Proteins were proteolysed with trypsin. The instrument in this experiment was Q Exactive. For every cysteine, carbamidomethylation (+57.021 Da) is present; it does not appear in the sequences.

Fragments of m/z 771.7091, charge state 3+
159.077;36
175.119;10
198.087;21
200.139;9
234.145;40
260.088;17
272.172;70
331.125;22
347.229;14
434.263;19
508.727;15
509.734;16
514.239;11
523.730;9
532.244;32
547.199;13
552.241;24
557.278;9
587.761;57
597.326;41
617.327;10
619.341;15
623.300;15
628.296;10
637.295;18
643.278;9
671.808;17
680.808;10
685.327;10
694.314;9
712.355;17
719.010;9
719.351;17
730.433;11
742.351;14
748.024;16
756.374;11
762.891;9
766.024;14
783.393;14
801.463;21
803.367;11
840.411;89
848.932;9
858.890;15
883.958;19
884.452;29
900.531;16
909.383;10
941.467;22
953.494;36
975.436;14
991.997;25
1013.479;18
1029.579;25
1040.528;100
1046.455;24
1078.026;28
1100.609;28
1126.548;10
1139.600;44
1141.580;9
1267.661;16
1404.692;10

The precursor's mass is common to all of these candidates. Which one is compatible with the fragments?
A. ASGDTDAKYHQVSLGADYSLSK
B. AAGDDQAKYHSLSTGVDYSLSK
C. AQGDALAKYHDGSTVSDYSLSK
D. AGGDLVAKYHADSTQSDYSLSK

A (ASGDTDAKYHQVSLGADYSLSK).

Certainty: 99%
Fragment matches: 1040.528 y10; 840.411 y8; 587.761 b11(2+); 1139.600 y11; 597.326 y5; 234.145 y2; 953.494 y9; 159.077 b2; 884.452 y16(2+)+i; 1078.026 y20(2+); 991.997 y18(2+); 1046.455 b10; 331.125 b4; 941.467 y17(2+); 198.087 b3-H2O; 883.958 y16(2+); 434.263 y4; 637.295 b12(2+); 671.808 b13-H2O(2+); 260.088 int. SGD; 712.355 y6; 1267.661 y12; 748.024 y21(3+); 858.890 b17(2+); 347.229 y3; 766.024 p-NH3(3+); 975.436 b19-NH3(2+); 783.393 y7; 547.199 b6; 628.296 b12-H2O(2+); 680.808 b13(2+); 523.730 b10(2+); 200.139 int. AK